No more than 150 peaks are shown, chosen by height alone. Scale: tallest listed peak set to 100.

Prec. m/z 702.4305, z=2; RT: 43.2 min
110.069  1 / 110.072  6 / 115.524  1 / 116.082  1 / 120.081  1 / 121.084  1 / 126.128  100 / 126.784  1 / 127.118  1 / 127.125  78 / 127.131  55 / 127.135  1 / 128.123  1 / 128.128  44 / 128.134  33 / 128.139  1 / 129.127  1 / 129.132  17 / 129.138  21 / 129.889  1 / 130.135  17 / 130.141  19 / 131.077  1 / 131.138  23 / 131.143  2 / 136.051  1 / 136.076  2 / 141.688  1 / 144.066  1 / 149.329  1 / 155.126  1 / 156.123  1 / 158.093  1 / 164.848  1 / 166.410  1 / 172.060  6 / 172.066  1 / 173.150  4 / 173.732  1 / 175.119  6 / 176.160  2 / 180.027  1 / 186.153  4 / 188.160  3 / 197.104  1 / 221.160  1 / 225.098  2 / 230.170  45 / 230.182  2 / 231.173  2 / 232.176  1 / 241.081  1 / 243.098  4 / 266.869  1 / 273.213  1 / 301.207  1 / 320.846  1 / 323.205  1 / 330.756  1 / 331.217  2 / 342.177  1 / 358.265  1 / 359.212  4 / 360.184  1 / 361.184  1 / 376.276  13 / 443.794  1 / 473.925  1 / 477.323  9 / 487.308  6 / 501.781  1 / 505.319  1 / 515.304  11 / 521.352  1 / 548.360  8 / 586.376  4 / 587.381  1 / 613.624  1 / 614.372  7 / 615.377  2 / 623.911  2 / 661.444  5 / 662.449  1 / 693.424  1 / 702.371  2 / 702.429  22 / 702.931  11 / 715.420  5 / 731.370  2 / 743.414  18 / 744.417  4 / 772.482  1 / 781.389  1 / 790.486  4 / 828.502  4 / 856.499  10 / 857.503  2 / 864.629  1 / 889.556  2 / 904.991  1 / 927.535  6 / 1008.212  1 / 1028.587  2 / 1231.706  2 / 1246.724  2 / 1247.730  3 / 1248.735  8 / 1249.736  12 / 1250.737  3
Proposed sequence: [+229.1629]-TPSVELATK[+229.1629]
Estimated confidence: low
Other candidates: [+229.1629]-TPVSELATK[+229.1629] (very low)
Observed mass: 1402.846 Da
Labelled peaks for the leading candidate: 376.276 = y1; 477.323 = y2; 548.360 = y3; 661.444 = y4; 790.486 = y5; 889.556 = y6; 331.217 = b1; 515.304 = b3; 614.372 = b4; 743.414 = b5; 856.499 = b6; 927.535 = b7; 1028.587 = b8; 358.265 = y1-H2O; 772.482 = y5-H2O; 487.308 = a3; 586.376 = a4; 715.420 = a5; 828.502 = a6; 693.424 = parent-H2O^2; 702.429 = parent^2; 230.170 = cleaved tag; 126.128 = reporter; 127.118 = reporter; 127.125 = reporter; 127.131 = reporter; 127.135 = reporter; 128.123 = reporter; 128.128 = reporter; 128.134 = reporter; 128.139 = reporter; 129.127 = reporter; 129.132 = reporter; 129.138 = reporter; 130.135 = reporter; 130.141 = reporter; 131.138 = reporter; 131.143 = reporter; 231.173 = cleaved tag 13C; 232.176 = cleaved tag 13C2; 587.381 = a4 13C; 615.377 = b4 13C; 662.449 = y4 13C; 702.931 = parent^2 13C; 744.417 = b5 13C; 857.503 = b6 13C

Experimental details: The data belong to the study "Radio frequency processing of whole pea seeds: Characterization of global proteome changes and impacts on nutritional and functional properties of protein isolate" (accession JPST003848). The sample under study is from Lathyrus oleraceus subsp. oleraceus. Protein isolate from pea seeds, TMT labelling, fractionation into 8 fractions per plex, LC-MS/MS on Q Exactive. The sample: material: seed protein isolate. Proteolysis: trypsin. The instrument was Q Exactive, and the fragmentation method was HCD.